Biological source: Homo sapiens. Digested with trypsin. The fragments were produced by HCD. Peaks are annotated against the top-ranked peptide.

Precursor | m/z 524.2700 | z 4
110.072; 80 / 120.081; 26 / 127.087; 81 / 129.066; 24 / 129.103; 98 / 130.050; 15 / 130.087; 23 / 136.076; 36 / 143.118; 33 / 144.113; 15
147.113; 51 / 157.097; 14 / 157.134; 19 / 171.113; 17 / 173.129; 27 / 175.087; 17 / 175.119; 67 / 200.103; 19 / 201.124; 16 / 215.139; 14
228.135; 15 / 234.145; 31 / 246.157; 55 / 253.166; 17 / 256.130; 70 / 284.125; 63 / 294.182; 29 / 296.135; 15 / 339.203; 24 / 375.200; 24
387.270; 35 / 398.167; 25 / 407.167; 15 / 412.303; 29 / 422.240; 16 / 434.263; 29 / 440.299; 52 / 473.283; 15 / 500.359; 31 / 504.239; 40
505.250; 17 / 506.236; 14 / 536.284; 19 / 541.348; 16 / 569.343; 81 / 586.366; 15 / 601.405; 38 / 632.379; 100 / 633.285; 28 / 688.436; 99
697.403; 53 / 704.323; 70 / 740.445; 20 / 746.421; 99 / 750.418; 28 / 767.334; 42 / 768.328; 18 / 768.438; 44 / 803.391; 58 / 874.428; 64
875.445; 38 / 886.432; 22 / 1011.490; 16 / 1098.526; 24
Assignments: {"175.119": "y1+ +R", "246.157": "y2+ +A", "375.200": "y3+ +E", "504.239": "y4+ +E", "633.285": "y5+ +E", "704.323": "y6+ +A", "803.391": "y7+ +V", "874.428": "y8+ +A", "1011.490": "y9+ +H", "1098.526": "y10+ +S", "440.299": "b4+", "569.343": "b5+ +E", "697.403": "b6+ +Q", "768.438": "b7+ +A", "253.166": "b2-NH3+", "127.087": "b2-NH3++", "412.303": "a4+", "541.348": "a5+", "740.445": "a7+", "296.135": "internal SHA", "110.072": "immonium H"}
Peptide call: LRGIEQAVQ[Deamidated]SHAVAEEEAR
Confidence: good, 95%
Other possibilities: nothing close
PTMs: deamidation on Q9
Formula: C87H144N28O32
Matched intensity: 40%
Bonds covered: 14 of 18
Species: Homo sapiens
Precursor neutral mass: 2093.051 Da